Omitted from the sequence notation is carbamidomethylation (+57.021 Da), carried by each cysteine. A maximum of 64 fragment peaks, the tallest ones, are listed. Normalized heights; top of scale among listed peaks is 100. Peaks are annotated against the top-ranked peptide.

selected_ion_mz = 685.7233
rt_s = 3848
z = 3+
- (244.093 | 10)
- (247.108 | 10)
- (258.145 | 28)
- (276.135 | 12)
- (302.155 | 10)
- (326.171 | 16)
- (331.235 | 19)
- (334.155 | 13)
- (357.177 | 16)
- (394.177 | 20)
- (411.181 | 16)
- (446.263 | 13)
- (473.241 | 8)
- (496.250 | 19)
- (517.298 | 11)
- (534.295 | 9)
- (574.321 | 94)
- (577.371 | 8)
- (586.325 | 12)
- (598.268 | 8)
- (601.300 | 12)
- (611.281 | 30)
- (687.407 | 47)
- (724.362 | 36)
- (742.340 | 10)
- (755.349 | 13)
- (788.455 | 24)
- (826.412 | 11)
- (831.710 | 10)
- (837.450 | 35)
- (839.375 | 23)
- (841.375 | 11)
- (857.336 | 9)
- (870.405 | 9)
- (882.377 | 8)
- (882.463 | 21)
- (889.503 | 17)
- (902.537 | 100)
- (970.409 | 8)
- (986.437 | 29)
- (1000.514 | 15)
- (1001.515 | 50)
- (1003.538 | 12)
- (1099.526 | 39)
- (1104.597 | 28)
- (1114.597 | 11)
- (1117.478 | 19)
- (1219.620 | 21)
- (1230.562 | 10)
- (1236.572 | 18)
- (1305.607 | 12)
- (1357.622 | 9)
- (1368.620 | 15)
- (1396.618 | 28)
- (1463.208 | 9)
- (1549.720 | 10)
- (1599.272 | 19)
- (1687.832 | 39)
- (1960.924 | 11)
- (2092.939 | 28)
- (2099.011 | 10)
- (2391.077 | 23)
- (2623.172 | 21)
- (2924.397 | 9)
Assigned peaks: 577.371 = y5, 902.537 = y8, 882.463 = b8, 788.455 = y7-NH3
Matches:
1. NLSNKPIDLSAPEVFLIGK (tentative)
Observed mass: 2054.148 Da

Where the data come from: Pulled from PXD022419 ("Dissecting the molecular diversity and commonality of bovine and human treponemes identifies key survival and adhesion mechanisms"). For digestion, trypsin was used. MS/MS acquired on Q Exactive.